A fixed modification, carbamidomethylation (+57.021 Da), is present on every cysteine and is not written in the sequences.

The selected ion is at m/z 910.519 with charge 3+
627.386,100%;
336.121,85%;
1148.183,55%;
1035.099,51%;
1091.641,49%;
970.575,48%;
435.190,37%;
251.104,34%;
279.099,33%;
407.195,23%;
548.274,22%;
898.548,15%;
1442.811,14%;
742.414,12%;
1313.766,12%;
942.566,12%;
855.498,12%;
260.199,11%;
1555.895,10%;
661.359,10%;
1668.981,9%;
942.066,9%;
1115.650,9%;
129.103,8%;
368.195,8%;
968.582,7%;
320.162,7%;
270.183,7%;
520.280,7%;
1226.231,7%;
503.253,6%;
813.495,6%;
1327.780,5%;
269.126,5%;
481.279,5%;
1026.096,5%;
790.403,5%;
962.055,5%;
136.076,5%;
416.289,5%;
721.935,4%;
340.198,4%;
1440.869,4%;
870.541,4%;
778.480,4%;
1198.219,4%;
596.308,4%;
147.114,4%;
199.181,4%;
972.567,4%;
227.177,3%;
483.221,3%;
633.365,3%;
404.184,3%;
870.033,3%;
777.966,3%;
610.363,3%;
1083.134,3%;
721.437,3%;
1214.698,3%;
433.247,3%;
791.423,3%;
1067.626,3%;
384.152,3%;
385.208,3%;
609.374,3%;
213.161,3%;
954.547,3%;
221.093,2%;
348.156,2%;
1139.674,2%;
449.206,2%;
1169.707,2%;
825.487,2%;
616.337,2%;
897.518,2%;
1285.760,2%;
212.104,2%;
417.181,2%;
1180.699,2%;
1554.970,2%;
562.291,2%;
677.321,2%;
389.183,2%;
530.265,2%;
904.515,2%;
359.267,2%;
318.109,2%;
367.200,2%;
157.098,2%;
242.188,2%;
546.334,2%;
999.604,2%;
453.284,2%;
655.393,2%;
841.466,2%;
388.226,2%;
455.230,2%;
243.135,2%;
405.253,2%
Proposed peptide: DYGVLLEGSGLALRGLFIIDPNGVIK (99%)
Formula: C126H205N31O36; Backbone bonds with an ion: 21 of 25; Precursor neutral mass: 2728.535 Da; Order not fixed by the main ion series: D1-Y2, A12-L13, G15-L16, P21-N22
Fragment annotation: 627.386 [y_6] | 336.121 [b_3] | 1148.183 [y_22++] | 1035.099 [y_20++] | 1091.641 [y_21++] | 970.575 [y_19++] | 435.190 [b_4] | 251.104 [a_2] | 279.099 [b_2] | 407.195 [a_4] | 548.274 [b_5] | 898.548 [y_17++] | 742.414 [y_7] | 942.566 [y_18++ 13C] | 855.498 [y_8] | 260.199 [y_2] | 661.359 [b_6] | 942.066 [y_18++] | 1115.650 [y_10] | 129.103 [y_1-H2O] | 368.195 [int(PNGV)] | 968.582 [y_9] | 320.162 [int(YGV)] | 270.183 [int(GVL)] | 520.280 [a_5] | 1226.231 [y_24++] | 813.495 [y_15++] | 269.126 [int(PNG)] | 481.279 [int(PNGVI)] | 1026.096 [y_20-H2O++] | 790.403 [b_7] | 962.055 [y_19-NH3++] | 136.076 [immonium Y] | 416.289 [y_4] | 721.935 [y_13++ 13C] | 870.541 [y_16++ 13C] | 147.114 [y_1] | 199.181 [int(LL-CO)] | 227.177 [int(LL)] | 633.365 [a_6] | 870.033 [y_16++] | 610.363 [y_6-NH3] | 1083.134 [y_21-NH3++] | 721.437 [y_13++] | 433.247 [int(YGVL)] | 384.152 [int(DPNG)] | 213.161 [int(VL)] | 221.093 [int(YG)] | 1139.674 [y_22-NH3++] | 1285.760 [y_12] | 212.104 [int(PN)] | 417.181 [b_4-H2O] | 530.265 [b_5-H2O] | 904.515 [precursor-H2O+++] | 359.267 [y_3] | 318.109 [b_3-H2O] | 157.098 [int(GV)] | 242.188 [y_2-H2O] | 243.135 [int(LE)]

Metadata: The material is from Homo sapiens. Enzyme: trypsin. Fragmentation by HCD.